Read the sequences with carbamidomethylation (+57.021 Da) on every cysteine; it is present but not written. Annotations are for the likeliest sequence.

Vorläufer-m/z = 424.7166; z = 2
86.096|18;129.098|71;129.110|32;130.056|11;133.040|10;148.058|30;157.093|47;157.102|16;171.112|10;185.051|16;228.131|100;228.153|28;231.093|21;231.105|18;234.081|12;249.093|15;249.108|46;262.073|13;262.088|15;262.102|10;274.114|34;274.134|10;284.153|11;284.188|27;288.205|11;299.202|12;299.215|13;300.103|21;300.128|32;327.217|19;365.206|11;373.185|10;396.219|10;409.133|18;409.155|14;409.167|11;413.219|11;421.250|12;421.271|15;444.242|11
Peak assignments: 148.06 y1 +E, 409.13 y3 +CT, 157.09 b2 +GV, 228.13 b3 +A, 231.09 y2-H2O, 129.10 a2, 171.11 int(VA), 274.11 int(LC), 284.19 int(AVL), 373.19 int(VLC), 86.10 L/I immonium, 133.04 C(cam) immonium
Plausible peptides:
1. GVAVLCTE (99%)
Elemental formula: C35H61N9O13S
Residues the ladder does not order: G1-V2, V4-L5, C6-T7

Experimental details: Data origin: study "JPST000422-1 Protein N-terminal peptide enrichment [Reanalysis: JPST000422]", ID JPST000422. Sample details: run type: fraction series; organism: Homo sapiens; strain: HEK293T; material: cells; extract: TrypN digest, SCX salt gradient fractionation; fraction: SCX fraction 5. Cleavage enzyme: trypsin. Acquisition was done on Orbitrap Fusion Lumos.